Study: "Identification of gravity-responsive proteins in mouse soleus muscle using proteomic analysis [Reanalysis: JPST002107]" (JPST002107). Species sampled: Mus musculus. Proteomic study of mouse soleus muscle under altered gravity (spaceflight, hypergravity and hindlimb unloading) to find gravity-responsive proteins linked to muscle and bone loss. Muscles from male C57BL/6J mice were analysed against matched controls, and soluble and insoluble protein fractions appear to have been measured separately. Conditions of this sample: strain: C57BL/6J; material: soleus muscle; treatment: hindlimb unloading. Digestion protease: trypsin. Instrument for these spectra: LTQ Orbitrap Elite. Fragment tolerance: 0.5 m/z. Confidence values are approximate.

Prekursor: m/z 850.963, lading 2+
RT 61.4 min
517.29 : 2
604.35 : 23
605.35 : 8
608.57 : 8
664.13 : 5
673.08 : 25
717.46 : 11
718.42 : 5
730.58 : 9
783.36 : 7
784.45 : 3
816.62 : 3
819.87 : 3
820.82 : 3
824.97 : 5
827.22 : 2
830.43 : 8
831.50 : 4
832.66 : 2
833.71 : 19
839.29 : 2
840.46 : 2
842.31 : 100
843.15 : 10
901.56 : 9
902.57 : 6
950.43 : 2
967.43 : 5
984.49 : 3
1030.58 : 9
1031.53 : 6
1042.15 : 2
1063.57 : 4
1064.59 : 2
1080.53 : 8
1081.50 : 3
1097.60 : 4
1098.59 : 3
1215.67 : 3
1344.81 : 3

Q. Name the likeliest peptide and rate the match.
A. QLDEK(cam)EALISQLTR (prob. 85%) / other (prob. 15%)

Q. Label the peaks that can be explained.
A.
y_4	517.29
y_5	604.35
y_5 13C	605.35
y_10²⁺	608.57
y_11²⁺	673.08
y_6	717.46
y_6 13C	718.42
y_12²⁺	730.58
b_6-NH3	783.36
b_6-NH3 13C	784.45
y_7	830.43
y_7 13C	831.50
parent-H2O²⁺	842.31
y_8	901.56
y_8 13C	902.57
b_8-NH3	967.43
b_8	984.49
y_9	1030.58
y_9 13C	1031.53
b_9-NH3	1080.53
b_9-NH3 13C	1081.50
b_9	1097.60
b_9 13C	1098.59
y_10	1215.67
y_11	1344.81

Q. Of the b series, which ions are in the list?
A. b8 and b9.

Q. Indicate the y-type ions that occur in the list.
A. y4, y5, y6, y7, y8, y9, y10, y11 and y12.